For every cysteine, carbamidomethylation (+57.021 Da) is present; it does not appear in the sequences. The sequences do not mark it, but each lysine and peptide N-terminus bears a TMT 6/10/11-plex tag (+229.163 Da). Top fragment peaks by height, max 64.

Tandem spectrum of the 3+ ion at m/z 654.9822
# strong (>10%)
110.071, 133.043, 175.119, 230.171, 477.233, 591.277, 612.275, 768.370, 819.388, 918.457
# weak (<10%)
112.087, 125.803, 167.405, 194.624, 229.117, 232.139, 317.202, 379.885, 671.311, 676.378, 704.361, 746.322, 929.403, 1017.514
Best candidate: SCNIDVVCPEGDGRR
How sure: 0.99
Error: -0.1 ppm | Matched intensity: 86% | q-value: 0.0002 | Protein: Protease 1 (P15636) | Neutral mass: 1961.925 Da | Peptide ends: one end was not made by the enzyme | Order taken from the database: V7-D12, G13-R14
Matched peaks:
| m/z | ion |
|---|---|
| 112.09 | imm R-NH3 |
| 133.04 | imm C(cam) |
| 175.12 | y1 |
| 194.62 | y3²⁺ |
| 229.12 | ID internal |
| 230.17 | cleaved tag |
| 317.20 | b1 |
| 477.23 | b2 |
| 591.28 | b3 |
| 612.28 | PEGDGR internal |
| 704.36 | b4 |
| 768.37 | y7-H2O |
| 819.39 | b5 |
| 918.46 | b6 |

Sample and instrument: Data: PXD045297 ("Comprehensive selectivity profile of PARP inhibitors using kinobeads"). The sample is from Homo sapiens. Proteolysis was carried out with trypsin.